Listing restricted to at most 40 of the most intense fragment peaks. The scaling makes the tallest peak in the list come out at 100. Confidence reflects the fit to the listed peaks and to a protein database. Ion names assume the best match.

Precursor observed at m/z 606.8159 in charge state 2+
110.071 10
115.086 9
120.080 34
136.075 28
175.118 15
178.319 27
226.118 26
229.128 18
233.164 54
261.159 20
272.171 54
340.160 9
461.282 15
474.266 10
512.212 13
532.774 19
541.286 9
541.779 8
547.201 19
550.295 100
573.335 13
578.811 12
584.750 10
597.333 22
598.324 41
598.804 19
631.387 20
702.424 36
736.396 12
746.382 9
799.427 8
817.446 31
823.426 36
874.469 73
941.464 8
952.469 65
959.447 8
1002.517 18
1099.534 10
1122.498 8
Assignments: y4 at 474.27 | y5 at 573.34 | y6 at 736.40 | y7 at 823.43 | y8 at 952.47 | y9 at 1099.53 | b2 at 261.16 | a2 at 233.16 | imm. F at 120.08 | imm. Y at 136.08
Suggested sequence: LFESYVQQAK (confident)
Calculated mass: 1211.6186 Da
Bonds covered: 6 of 9
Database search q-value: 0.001

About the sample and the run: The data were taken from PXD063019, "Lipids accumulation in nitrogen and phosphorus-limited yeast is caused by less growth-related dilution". The study covers Yarrowia lipolytica and Rhodotorula toruloides. The peptides come from proteins digested with trypsin. Ion dissociation was performed by HCD.